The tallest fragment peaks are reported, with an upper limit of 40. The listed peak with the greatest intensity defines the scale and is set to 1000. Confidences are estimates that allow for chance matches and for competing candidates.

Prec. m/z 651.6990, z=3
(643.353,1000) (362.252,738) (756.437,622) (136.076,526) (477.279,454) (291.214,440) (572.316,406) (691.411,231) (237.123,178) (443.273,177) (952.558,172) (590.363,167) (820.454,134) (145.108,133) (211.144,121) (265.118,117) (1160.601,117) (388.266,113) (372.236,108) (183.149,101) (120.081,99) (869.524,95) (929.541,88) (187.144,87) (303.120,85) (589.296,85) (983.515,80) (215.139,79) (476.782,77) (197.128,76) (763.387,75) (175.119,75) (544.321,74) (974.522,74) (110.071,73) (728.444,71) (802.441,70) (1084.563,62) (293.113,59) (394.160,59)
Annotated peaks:
b_5 643.353
y_2 362.252
b_6 756.437
imm Y 136.076
y_3 477.279
y_1 291.214
b_4 572.316
y_5 691.411
internal TY-CO 237.123
b_3 443.273
b_8-H2O 952.558
y_4 590.363
y_6 820.454
intact tag 145.108
internal TY 265.118
b_2 372.236
b_7 869.524
internal LT-CO 187.144
y_7 983.515
internal LT 215.139
internal LT-H2O 197.128
a_4 544.321
a_6 728.444
y_6-H2O 802.441
y_8 1084.563
internal YE 293.113
internal TYE 394.160
Assignment: (itraq4)-NLAEALLTYETLDAK(itraq4)
Match confidence: 99%
Other contenders: none close
Mods: an iTRAQ 4-plex tag on the N-terminus and an iTRAQ 4-plex tag on K15
Theoretical neutral mass: 1952.0710 Da
Share of listed intensity explained: 84%
Protein match: ATP-dependent zinc metalloprotease YME1L1 (Yme1l1, O88967)
Position in protein: 687-701
Taxon: Mus musculus
Precursor neutral mass: 1952.075 Da
Order taken from the database: N1-L2

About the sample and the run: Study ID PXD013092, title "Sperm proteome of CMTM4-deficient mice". Derived from Mus musculus. The sample: material: sperm; itraq mix: Cmtm4 knockout and wild type. Protein cleavage by trypsin. Data acquired on Q Exactive.